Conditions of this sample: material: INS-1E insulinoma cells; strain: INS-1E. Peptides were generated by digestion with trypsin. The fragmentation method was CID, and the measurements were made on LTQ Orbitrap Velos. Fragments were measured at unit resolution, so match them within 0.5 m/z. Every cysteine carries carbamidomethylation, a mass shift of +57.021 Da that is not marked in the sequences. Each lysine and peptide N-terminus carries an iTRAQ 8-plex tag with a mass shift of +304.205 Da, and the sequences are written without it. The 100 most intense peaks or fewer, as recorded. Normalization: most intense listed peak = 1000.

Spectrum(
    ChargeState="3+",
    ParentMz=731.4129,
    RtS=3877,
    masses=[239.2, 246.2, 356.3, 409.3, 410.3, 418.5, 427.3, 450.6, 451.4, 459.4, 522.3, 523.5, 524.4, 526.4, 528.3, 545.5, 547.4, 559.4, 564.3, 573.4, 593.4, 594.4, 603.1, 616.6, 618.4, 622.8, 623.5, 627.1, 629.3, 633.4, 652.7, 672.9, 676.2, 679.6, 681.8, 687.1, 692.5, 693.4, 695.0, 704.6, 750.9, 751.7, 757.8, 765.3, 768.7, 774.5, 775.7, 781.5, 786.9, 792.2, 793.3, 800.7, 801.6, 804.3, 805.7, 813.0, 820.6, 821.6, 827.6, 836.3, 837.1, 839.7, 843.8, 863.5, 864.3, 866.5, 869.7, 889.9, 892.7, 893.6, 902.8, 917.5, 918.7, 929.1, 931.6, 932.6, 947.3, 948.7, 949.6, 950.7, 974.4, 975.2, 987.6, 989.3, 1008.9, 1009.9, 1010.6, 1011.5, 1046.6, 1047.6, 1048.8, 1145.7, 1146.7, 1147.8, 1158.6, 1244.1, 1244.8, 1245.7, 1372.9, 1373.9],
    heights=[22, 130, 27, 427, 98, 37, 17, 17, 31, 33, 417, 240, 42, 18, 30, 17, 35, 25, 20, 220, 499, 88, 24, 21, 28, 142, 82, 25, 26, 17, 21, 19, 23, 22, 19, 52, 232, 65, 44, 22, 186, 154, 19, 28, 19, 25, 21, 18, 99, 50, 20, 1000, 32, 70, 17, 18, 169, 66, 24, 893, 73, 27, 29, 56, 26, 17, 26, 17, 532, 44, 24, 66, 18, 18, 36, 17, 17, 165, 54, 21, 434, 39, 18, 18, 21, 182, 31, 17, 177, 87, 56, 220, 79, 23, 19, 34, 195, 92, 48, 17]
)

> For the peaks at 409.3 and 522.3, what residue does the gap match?
It works out to 113.0, which fits leucine or isoleucine (L/I) (residue mass 113.1).

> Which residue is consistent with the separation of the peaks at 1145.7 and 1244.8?
The separation is 99.1, consistent with valine (V) at residue mass 99.1.

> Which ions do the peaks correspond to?
246.2 = y2, 409.3 = y3, 410.3 = y3 isotope, 418.5 = b1, 522.3 = y4, 547.4 = b2, 593.4 = y5, 594.4 = y5 isotope, 622.8 = b8++, 692.5 = y6, 693.4 = y6 isotope, 695.0 = y12++, 750.9 = b10++, 800.7 = b11++, 820.6 = y7, 821.6 = y7 isotope, 836.3 = b12++, 892.7 = b13++, 917.5 = b5, 918.7 = b5 isotope, 931.6 = y8-NH3, 932.6 = y8-NH3 isotope, 948.7 = y8, 949.6 = y8 isotope, 974.4 = b14++, 1009.9 = b15++, 1046.6 = b6, 1145.7 = b7, 1244.8 = b8, 1245.7 = b8 isotope, 1372.9 = b9, 1373.9 = b9 isotope

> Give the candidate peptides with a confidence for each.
{"IEEQLEVVQQVALYAR": "99%"}